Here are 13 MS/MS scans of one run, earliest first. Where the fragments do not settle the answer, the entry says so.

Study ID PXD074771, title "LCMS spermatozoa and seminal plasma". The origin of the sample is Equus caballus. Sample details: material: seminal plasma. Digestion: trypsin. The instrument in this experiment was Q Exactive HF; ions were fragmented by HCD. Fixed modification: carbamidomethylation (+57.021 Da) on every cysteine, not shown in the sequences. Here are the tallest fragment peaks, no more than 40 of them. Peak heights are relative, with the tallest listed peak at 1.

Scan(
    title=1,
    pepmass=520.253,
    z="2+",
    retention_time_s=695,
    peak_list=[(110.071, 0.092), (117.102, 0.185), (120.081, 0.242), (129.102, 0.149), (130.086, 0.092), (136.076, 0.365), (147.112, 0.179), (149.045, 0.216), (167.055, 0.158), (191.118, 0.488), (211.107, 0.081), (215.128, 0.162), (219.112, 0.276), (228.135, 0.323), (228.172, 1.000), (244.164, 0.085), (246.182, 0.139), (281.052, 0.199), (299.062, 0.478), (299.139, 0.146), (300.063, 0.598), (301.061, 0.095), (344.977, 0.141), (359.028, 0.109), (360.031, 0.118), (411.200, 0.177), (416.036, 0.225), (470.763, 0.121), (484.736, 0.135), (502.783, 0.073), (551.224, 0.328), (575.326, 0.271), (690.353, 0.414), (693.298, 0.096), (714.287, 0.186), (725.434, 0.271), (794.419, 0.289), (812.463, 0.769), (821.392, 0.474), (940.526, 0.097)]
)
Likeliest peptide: AFMDGTNRK, probability 0.95
Chemical formula: C43H70N14O14S | Explained intensity: 29% | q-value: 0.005 | Protein's organism: Equus caballus
Ions assigned: {"120.081": "imm(F)", "129.102": "y1-18", "130.086": "y1-17", "147.112": "y1", "191.118": "a2", "219.112": "b2", "411.200": "y7(2+)", "484.736": "y8(2+)", "575.326": "y5", "690.353": "y6", "821.392": "y7"}

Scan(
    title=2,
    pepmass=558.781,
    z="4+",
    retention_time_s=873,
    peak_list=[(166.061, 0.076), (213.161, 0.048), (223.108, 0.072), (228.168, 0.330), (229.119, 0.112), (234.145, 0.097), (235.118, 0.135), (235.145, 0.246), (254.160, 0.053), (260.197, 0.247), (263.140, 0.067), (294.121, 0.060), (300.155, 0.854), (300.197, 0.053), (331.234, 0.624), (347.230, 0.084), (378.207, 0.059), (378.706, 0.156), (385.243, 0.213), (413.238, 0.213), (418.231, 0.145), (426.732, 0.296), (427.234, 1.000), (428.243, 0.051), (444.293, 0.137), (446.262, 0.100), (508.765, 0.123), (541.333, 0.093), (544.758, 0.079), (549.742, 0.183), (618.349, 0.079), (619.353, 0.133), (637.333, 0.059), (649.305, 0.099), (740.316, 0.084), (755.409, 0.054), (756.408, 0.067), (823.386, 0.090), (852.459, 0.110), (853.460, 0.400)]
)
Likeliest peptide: unidentified

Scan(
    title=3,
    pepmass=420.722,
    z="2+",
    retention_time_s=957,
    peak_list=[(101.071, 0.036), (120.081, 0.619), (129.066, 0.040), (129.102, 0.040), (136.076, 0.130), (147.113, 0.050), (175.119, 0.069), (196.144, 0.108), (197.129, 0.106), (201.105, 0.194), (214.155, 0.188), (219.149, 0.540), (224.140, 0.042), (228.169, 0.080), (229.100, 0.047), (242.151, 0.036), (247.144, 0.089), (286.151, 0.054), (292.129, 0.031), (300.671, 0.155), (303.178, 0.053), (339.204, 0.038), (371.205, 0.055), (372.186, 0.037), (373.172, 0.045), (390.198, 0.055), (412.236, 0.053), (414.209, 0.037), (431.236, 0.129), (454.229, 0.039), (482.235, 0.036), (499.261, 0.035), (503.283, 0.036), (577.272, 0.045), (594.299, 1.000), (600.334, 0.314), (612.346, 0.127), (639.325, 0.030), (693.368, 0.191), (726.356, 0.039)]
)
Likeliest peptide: no peptide assigned

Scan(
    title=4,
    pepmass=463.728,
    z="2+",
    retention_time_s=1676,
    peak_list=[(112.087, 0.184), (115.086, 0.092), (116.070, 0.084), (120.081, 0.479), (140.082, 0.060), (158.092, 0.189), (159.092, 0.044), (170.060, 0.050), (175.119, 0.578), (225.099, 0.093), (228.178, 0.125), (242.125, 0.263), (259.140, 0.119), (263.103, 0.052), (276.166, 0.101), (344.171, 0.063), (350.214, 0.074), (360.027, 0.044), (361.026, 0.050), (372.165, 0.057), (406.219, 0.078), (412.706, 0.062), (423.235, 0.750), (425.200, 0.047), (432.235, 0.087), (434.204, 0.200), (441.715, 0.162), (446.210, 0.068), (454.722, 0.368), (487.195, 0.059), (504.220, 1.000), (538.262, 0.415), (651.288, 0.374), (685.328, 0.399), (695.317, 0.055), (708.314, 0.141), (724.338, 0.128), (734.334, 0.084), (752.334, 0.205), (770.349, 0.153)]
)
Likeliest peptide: no peptide assigned

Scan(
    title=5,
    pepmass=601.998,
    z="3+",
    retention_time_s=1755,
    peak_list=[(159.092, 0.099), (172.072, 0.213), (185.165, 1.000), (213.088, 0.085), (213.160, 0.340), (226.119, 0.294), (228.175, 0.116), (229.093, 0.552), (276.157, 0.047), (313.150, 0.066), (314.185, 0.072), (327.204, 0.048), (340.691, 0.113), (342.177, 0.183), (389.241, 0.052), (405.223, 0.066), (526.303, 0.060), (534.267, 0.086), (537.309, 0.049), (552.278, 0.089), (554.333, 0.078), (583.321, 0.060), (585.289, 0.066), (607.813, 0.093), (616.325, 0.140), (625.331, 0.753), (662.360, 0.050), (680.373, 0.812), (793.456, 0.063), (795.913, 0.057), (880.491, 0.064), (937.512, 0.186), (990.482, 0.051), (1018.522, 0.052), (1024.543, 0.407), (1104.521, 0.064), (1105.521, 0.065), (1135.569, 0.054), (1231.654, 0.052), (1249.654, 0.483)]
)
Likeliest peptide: no reliable match

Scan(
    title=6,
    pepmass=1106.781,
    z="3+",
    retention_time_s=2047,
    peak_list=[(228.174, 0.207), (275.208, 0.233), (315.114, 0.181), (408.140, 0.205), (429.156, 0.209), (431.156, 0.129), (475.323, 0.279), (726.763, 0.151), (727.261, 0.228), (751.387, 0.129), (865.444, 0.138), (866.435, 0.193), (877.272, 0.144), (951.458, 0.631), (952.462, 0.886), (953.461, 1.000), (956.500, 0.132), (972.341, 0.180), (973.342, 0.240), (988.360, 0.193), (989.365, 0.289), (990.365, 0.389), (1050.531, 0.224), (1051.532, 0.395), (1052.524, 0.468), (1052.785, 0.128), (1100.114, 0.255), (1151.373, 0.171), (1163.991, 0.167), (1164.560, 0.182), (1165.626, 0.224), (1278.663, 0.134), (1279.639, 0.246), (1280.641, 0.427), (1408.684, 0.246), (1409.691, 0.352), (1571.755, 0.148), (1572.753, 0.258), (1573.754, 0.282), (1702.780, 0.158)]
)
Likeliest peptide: unassigned

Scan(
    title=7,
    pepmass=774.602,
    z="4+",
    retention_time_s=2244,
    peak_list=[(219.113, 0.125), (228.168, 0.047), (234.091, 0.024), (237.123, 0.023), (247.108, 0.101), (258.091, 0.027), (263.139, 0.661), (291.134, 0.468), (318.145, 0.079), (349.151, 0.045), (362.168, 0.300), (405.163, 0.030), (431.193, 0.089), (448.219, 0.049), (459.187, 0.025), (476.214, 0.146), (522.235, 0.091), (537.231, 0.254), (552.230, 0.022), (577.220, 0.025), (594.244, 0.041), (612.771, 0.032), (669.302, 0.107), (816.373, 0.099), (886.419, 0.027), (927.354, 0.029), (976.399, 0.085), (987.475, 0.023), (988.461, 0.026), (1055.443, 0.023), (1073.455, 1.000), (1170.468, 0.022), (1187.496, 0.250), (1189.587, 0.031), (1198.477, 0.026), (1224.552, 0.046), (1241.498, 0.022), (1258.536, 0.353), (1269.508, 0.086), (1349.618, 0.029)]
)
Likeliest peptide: CTTDGSLFRISWCSVTPNYDHHGAWK, probability 0.35
Ions assigned: {"234.091": "a2", "612.771": "y10(2+)", "1224.552": "y10"}

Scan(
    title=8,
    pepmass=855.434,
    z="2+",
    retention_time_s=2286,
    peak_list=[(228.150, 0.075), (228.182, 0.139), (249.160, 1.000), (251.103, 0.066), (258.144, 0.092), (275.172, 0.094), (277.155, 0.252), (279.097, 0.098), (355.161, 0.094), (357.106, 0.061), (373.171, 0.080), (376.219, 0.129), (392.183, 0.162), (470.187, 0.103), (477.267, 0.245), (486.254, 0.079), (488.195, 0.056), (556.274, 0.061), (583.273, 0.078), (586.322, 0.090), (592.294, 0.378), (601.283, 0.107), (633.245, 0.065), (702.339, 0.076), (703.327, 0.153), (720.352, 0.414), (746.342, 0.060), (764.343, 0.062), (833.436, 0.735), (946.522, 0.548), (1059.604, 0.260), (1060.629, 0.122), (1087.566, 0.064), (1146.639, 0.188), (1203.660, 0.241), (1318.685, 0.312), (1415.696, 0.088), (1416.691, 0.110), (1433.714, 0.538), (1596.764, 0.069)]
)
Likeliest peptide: no confident match

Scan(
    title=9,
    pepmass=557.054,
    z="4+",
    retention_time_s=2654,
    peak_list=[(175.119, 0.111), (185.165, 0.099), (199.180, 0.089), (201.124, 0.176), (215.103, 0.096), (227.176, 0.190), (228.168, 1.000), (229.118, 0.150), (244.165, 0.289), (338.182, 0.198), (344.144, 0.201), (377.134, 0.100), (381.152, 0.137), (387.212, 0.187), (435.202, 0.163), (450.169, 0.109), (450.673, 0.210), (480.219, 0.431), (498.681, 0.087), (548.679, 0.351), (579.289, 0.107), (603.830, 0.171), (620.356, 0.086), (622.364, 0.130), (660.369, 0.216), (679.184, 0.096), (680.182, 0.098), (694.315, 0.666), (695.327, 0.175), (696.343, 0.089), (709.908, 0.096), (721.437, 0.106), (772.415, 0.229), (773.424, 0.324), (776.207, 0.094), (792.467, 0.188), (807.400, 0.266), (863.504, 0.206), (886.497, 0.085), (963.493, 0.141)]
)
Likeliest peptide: no reliable match

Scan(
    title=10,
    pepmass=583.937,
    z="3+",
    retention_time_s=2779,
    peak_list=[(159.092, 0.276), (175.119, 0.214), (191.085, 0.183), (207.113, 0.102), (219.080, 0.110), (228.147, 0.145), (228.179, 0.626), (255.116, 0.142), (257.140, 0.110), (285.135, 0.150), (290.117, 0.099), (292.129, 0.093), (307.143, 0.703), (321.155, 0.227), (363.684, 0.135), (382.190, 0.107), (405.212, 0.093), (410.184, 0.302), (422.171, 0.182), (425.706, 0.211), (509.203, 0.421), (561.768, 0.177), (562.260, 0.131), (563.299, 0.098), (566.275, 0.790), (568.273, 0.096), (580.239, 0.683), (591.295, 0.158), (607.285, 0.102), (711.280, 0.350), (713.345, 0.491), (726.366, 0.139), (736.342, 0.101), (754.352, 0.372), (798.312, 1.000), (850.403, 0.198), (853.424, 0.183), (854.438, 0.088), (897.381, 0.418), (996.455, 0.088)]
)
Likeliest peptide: not identified

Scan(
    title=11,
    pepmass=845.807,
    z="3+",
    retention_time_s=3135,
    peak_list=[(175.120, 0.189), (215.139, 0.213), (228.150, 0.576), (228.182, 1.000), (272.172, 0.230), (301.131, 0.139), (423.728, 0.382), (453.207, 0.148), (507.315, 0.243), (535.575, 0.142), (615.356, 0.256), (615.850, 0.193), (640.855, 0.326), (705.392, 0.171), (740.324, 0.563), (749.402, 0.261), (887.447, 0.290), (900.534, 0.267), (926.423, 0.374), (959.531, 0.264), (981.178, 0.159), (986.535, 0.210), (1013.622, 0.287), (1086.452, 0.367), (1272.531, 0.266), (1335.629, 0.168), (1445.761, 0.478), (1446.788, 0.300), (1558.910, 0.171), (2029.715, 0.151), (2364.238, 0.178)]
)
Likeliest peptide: not identified

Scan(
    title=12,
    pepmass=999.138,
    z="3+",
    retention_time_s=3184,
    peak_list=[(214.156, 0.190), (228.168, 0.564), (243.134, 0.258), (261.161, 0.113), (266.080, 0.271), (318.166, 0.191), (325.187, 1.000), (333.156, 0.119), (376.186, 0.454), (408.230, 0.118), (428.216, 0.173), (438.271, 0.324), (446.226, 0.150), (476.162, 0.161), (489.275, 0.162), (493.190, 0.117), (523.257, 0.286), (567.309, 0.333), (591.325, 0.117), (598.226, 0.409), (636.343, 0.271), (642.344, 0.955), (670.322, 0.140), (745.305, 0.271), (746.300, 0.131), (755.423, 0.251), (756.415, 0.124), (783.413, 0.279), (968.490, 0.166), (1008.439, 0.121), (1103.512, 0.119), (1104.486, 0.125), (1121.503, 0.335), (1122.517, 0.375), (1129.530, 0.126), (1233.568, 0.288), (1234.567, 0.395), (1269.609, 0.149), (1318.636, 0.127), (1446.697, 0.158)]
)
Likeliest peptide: unknown

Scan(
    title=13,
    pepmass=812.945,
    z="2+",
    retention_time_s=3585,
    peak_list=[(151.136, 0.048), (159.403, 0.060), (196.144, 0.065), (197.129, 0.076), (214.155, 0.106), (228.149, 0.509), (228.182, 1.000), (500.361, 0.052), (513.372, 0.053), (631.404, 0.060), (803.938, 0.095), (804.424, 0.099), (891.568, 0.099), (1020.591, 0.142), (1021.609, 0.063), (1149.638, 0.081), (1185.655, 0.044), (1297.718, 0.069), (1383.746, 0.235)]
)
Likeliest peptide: QLSFEEFIMLVIR, probability 0.90
Chemical formula: C76H121N17O20S | Explained intensity: 33% | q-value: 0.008
Ions assigned: {"214.155": "a2", "500.361": "y4", "631.404": "y5", "803.938": "precursor-18(2+)", "804.424": "precursor-17(2+)", "891.568": "y7", "1020.591": "y8", "1149.638": "y9", "1383.746": "y11"}